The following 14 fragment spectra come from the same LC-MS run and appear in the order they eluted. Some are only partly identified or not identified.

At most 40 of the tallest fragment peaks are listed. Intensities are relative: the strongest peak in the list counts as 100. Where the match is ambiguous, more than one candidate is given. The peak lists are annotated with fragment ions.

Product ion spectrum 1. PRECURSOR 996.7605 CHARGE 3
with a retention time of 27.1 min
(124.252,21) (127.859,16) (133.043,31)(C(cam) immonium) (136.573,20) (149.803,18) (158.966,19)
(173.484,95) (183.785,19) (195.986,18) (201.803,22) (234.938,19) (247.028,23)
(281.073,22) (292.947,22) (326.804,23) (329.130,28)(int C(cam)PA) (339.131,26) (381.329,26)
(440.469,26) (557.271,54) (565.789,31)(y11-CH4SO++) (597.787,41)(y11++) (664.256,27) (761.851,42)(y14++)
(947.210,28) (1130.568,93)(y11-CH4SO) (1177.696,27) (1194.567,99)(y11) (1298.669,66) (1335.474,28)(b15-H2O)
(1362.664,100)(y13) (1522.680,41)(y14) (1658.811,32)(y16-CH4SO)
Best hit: GGAGNTSTSC(cam)GDSNSIC(cam)PAPSTM(ox)SKAEEAK (0.60)
Measured neutral mass: 2987.260 Da

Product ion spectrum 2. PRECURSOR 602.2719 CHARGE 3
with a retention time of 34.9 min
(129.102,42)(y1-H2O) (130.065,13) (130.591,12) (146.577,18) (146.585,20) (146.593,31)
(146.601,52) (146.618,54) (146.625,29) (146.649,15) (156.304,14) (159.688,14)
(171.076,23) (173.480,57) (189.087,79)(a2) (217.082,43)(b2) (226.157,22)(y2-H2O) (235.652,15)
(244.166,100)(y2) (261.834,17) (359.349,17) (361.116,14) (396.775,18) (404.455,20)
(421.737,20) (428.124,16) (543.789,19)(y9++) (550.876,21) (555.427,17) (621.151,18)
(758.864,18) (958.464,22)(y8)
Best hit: SEEDEEKEEDIEVPK (0.90)
Modifications: none | Backbone bonds with an ion: 4 of 14 | Protein: Endoribonuclease Dicer (DICER1, Q9UPY3) | Measured neutral mass: 1803.794 Da

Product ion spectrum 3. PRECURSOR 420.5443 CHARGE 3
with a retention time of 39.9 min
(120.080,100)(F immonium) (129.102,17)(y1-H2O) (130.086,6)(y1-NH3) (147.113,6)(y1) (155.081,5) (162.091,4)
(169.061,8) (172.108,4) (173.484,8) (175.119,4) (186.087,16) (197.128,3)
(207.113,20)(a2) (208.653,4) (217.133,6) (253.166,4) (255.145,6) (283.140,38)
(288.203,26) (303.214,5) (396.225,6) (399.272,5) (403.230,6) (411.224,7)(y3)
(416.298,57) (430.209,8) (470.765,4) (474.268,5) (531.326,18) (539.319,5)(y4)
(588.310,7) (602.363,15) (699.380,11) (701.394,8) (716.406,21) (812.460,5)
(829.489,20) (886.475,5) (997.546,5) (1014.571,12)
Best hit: SFEEDLKTYK (0.90)
Modifications: none | Backbone bonds with an ion: 3 of 9 | Protein: Endoribonuclease Dicer (DICER1, Q9UPY3) | Measured neutral mass: 1258.611 Da

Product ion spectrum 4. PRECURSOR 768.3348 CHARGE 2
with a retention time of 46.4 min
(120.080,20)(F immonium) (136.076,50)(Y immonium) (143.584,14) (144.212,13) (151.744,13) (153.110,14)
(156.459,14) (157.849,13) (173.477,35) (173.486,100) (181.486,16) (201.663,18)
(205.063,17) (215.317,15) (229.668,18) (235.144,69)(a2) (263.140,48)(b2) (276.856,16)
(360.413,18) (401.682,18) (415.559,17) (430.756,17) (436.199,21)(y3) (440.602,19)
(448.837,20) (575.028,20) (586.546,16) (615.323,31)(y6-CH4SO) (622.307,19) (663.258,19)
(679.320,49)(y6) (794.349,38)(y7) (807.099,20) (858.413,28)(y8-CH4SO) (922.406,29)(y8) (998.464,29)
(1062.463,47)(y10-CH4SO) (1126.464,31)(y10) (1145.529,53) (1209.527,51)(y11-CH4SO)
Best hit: VYFGM(ox)QDGSVNM(ox)R (0.99)
Modifications: oxidation on M5 and oxidation on M12 | Backbone bonds with an ion: 6 of 12 | Protein: Ribose-5-phosphate isomerase (RPIA, P49247) | Measured neutral mass: 1534.655 Da

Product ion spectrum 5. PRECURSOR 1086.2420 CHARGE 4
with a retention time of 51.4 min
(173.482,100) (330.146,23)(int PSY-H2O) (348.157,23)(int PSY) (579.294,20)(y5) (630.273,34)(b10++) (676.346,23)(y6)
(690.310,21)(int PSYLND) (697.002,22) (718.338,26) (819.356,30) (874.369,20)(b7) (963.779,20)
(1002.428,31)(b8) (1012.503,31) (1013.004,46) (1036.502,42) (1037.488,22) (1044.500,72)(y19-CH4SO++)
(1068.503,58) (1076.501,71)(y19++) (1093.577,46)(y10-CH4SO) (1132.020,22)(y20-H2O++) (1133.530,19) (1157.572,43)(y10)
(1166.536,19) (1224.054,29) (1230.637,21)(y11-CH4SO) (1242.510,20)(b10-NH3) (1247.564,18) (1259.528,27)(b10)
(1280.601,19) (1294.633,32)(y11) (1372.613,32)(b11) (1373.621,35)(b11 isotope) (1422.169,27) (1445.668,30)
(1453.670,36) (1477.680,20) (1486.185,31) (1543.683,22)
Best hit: (ac)-MNQTDKNQQEIPSYLNDEPPEGSM(ox)KDHPQQQPGM(ox)LSR (0.90)
Modifications: acetylation on the N-terminus, oxidation on M24 and oxidation on M34 | Backbone bonds with an ion: 9 of 36 | Protein: Transmembrane protein 263 (TMEM263, Q8WUH6) | Measured neutral mass: 4340.939 Da

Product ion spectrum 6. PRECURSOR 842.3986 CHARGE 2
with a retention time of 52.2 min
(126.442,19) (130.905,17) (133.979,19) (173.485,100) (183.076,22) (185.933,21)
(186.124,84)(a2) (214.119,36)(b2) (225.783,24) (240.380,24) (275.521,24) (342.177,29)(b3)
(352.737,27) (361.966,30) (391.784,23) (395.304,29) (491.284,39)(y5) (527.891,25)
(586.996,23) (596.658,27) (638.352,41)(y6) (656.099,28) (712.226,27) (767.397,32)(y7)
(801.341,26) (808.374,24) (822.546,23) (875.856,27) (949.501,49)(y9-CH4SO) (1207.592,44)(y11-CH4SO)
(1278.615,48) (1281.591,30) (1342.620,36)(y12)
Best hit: NVQAEEM(ox)VEFSSGLK (0.90)
Modifications: oxidation on M7 | Backbone bonds with an ion: 5 of 14 | Protein: ATP synthase F(1) complex subunit alpha, mitochondrial (ATP5F1A, P25705) | Measured neutral mass: 1682.783 Da

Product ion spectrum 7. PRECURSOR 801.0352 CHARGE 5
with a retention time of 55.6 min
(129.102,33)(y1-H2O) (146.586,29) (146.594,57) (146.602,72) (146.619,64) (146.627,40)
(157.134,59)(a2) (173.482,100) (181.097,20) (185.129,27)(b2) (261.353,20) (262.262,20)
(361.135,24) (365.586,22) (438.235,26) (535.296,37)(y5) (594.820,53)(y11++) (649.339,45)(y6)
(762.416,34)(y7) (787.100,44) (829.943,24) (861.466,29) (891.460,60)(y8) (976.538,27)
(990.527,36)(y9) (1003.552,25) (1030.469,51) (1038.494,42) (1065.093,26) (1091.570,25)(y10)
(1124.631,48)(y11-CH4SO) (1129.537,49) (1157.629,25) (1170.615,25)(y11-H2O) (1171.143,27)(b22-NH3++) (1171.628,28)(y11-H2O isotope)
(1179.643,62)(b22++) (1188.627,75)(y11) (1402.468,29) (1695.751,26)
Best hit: ALTESTLPKPVQKPPKSNVNNNPGSITPTVELNGLAM(ox)K (0.60)
Measured neutral mass: 4000.140 Da

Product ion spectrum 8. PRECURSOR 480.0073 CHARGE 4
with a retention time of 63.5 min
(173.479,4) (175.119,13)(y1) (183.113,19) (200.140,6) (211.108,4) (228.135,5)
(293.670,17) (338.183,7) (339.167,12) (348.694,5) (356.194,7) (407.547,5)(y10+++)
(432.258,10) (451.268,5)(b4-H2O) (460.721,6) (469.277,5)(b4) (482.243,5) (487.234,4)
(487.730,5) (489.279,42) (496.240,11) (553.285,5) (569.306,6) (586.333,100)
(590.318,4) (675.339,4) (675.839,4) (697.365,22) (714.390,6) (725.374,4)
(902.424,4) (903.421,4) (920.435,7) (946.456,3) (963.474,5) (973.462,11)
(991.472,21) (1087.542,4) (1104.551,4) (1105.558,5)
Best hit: QQLVDLHHSESLQRAR (0.55); or QQVLDLHHSESLQRAR (0.05)
The peaks leave doubt about the order of one residue pair.
Measured neutral mass: 1916.000 Da

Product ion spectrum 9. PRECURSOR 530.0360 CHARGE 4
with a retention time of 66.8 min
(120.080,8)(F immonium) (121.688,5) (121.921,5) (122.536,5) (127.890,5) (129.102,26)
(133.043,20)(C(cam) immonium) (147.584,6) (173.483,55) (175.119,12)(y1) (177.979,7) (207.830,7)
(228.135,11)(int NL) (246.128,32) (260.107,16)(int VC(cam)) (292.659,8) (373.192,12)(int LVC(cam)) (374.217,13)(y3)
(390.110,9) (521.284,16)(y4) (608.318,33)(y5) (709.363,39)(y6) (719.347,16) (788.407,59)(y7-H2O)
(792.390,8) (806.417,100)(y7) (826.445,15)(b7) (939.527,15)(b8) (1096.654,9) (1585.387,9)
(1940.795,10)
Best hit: VKQENLNLVC(cam)IPTSFQAR (0.90)
Modifications: carbamidomethylation on C10 | Backbone bonds with an ion: 8 of 17 | Protein: Ribose-5-phosphate isomerase (RPIA, P49247) | Measured neutral mass: 2116.115 Da

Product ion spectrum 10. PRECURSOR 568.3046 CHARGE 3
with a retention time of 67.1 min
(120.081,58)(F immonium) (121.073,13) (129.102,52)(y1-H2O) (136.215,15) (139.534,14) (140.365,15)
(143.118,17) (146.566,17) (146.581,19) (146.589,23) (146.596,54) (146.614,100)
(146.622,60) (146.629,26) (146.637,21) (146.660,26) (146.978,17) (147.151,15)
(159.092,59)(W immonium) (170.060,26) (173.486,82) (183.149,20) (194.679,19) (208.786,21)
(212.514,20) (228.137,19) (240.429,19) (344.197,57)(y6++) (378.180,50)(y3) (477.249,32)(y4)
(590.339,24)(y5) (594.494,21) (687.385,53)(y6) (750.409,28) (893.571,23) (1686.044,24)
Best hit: WAGKPFELSPLVC(cam)AK (0.90)
Modifications: carbamidomethylation on C13 | Backbone bonds with an ion: 4 of 14 | Protein: Zinc finger C3HC-type protein 1 (ZC3HC1, Q86WB0) | Measured neutral mass: 1701.892 Da

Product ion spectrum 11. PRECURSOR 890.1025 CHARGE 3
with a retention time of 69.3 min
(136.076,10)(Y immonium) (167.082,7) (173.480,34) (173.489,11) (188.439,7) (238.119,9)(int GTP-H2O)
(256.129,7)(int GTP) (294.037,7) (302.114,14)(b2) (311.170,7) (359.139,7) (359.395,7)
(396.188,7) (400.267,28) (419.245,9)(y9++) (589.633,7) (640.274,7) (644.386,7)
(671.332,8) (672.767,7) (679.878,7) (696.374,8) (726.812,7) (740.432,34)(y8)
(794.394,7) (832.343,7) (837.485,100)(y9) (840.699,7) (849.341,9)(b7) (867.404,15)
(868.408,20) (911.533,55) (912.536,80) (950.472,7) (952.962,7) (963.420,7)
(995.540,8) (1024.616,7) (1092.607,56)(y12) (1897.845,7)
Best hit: WDYPEGTPNGGSTTLPSAPPPASAGLK (0.60)
Measured neutral mass: 2667.286 Da

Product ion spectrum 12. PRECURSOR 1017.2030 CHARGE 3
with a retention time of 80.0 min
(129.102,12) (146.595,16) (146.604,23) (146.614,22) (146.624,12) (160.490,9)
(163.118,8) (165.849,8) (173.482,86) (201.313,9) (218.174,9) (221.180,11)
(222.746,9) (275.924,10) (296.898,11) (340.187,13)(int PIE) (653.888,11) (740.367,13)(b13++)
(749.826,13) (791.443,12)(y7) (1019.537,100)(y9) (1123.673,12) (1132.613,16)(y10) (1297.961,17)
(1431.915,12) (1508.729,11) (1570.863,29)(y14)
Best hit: DSKNLGDQWHKGIPIEVIPMAYVPVSR (0.60)
Measured neutral mass: 3048.587 Da

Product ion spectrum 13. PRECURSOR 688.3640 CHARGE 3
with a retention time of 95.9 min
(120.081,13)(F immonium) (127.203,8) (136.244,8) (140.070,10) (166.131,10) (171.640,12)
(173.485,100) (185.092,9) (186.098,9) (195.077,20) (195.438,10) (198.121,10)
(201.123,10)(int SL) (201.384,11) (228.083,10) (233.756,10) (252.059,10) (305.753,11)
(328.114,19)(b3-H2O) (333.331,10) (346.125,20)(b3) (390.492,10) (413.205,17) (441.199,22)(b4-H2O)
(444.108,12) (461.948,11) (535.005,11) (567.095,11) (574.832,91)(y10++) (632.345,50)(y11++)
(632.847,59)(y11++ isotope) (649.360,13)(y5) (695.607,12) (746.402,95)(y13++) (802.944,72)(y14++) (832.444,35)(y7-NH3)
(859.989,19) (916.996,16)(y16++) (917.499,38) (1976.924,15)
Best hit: ETDLLLDDSLVSIFGNRR (0.90)
Modifications: none | Backbone bonds with an ion: 7 of 17 | Protein: Peroxiredoxin-5, mitochondrial (PRDX5, P30044) | Measured neutral mass: 2062.070 Da

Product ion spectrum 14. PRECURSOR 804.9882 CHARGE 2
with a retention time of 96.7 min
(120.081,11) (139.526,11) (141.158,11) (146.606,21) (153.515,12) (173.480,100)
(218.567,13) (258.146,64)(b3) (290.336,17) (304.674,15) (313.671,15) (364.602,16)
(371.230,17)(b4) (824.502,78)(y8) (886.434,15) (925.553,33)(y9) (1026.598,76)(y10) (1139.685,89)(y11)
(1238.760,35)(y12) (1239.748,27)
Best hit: SGLLVLTTPLASLAPR (0.90)
Modifications: none | Backbone bonds with an ion: 6 of 15 | Protein: Bifunctional coenzyme A synthase (COASY, Q13057) | Measured neutral mass: 1607.962 Da

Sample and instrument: The biological source of the sample is Homo sapiens. The sample: strain: HEK293 (PKR suppressed); material: cells; time: 48 h after transfection; extract: GFP-Trap pull-down, tryptic digest. Protease used: trypsin. The instrument used was Orbitrap Fusion.